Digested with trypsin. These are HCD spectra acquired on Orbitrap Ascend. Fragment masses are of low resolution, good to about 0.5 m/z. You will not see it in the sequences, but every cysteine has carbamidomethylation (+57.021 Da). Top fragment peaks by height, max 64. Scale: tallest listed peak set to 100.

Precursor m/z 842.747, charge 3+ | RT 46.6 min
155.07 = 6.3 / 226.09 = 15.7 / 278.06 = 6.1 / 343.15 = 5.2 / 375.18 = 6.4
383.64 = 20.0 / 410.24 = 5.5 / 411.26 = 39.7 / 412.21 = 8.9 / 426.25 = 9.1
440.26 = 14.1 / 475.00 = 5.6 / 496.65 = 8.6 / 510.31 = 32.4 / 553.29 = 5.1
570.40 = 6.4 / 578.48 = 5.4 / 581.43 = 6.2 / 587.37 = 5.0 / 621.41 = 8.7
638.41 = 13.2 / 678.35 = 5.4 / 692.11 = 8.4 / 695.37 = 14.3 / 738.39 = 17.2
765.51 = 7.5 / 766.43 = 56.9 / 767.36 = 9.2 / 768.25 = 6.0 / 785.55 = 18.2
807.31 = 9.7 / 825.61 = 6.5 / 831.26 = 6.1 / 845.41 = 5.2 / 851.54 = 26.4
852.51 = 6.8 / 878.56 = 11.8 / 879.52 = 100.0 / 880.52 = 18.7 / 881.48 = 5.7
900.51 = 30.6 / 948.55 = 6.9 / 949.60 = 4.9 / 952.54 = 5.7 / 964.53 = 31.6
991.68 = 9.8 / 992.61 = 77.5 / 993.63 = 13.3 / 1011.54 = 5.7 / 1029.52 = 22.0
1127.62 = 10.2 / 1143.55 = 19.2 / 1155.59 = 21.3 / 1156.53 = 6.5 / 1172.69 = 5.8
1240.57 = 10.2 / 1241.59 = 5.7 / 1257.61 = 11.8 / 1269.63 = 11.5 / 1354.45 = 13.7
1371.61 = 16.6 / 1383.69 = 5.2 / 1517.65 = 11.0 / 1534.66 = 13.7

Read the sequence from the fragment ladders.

Neutral precursor mass: 2525.219 Da, from m/z 842.747 at charge 3+.

With water plus a proton (19.018) as the starting point, the y ladder from the C-terminus reads:
y(n) 155.07: +136.05 = a gap, left open
y(n) 226.09: +71.02 = A
y(n) 411.26: +185.17 = a gap consistent with A + N, or G + K/Q
y(n) 510.31: +99.05 = V
y(n) 638.41: +128.10 = K/Q
y(n) 785.55: +147.14 = F
y(n) 900.51: +114.96 = D
y(n) 1029.52: +129.01 = E
y(n) 1143.55: +114.03 = N
y(n) 1257.61: +114.06 = N
y(n) 1371.61: +114.00 = N
y(n) 1534.66: +163.05 = Y
The gap from the last y ion to the whole peptide (MH+) is 991.57, which corresponds to a gap, left open

b series, reading in from the N-terminus, initial value a proton (1.007):
b(n) 581.43: +580.42 = a gap, left open
b(n) 695.37: +113.94 = N
b(n) 766.43: +71.06 = A
b(n) 879.52: +113.09 = L/I
b(n) 992.61: +113.09 = L/I
b(n) 1155.59: +162.98 = Y
b(n) 1269.63: +114.04 = N
b(n) 1383.69: +114.06 = N

Reading, N- to C-terminus: {580.42}NALLYNNNEDF(K/Q)V{185.17}A{136.05} (unresolved stretches are given as masses). Leu and Ile weigh the same, so both are written L.

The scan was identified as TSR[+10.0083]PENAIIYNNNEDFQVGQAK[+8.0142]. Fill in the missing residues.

Gap 580.42 -> TSR[+10.0083]PE (580.284)
Gap 185.17 -> GQ (185.080)
Gap 136.05 -> K[+8.0142] (136.109)
Peptide mass: 2525.227 Da (calculated).

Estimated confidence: high
Assigned peaks:
155.07 y1
226.09 y2
383.64 b7(2+)
411.26 y4
412.21 y4 iso1
440.26 b8(2+)
496.65 b9(2+)
510.31 y5
553.29 a5
578.48 b10(2+)
581.43 b5
621.41 y6-17
638.41 y6
678.35 b6-17
695.37 b6
738.39 a7
766.43 b7
767.36 b7 iso1
785.55 y7
851.54 a8
879.52 b8
880.52 b8 iso1
900.51 y8
964.53 a9 or y17-18(2+)
992.61 b9
993.63 b9 iso1
1011.54 y9-18
1029.52 y9
1127.62 a10
1143.55 y10
1155.59 b10
1156.53 b10 iso1
1240.57 y11-17
1241.59 y11-17 iso1
1257.61 y11
1269.63 b11
1371.61 y12
1383.69 b12
1517.65 y13-17
1534.66 y13